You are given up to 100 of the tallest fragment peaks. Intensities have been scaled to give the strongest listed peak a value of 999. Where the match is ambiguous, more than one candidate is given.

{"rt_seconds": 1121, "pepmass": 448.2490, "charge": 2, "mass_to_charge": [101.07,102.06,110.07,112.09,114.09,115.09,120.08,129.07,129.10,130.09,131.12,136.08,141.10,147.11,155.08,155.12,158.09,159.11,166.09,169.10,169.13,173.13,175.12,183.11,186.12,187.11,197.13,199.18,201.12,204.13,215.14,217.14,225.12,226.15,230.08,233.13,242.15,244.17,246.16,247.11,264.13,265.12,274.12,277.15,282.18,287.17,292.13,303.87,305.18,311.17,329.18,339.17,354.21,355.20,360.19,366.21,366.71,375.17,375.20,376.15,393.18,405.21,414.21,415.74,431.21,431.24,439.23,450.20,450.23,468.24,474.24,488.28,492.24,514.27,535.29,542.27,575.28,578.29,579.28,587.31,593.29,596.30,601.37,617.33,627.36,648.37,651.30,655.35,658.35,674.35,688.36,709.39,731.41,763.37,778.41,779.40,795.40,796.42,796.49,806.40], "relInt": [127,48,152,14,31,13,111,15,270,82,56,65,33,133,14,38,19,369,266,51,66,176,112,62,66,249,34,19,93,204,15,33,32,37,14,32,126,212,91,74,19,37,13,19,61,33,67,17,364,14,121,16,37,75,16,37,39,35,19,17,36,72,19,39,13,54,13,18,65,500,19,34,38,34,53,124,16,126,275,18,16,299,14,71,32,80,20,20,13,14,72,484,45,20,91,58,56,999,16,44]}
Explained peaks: y1+ +K at 147.11, y2+ +G at 204.13, y3+ +T at 305.18, y4+ +Y at 468.24, y5+ +Q at 596.30, y6+ +L at 709.39, y6++ at 355.20, y7+ +S at 796.42, b2+ +VS at 187.11, y1-H2O+ at 129.10, y1-NH3+ at 130.09, y2-H2O+ at 186.12, y3-H2O+ at 287.17, y4-H2O+ at 450.23, y5-H2O+ at 578.29, y5-NH3+ at 579.28, y7-H2O+ at 778.41, y7-NH3+ at 779.40, b2-H2O+ at 169.10, b3-H2O+ at 282.18, b6-H2O+ at 674.35, a2+ at 159.11, SL-CO internal at 173.13, SL-H2O internal at 183.11, SL internal at 201.12, LQ internal at 242.15, QY-CO internal at 264.13, YT internal at 265.12, QY internal at 292.13, SLQ-H2O internal at 311.17, SLQ internal at 329.18, QYT-H2O internal at 375.17, QYT internal at 393.18, LQY internal at 405.21, QYTG internal at 450.20, SLQY internal at 492.24, imm. Q at 101.07, imm. Y at 136.08
Best hit: VSLQYTGK (99%)
Mods: none
Precursor error: +2.6 ppm
Matched intensity: 68%
Source protein: Titin (TTN, Q8WZ42)
Protein's organism: Homo sapiens
Precursor neutral mass: 894.483 Da
Order taken from the database: none

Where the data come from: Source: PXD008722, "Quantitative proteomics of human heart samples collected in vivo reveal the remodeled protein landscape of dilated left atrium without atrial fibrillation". The sample material stems from Homo sapiens. Conditions of this sample: material: right atrium biopsy; clinical group: mitral valve regurgitation; fraction: 10. Protein digestion was performed with trypsin. The instrument in this experiment was Q Exactive; ions were fragmented by HCD.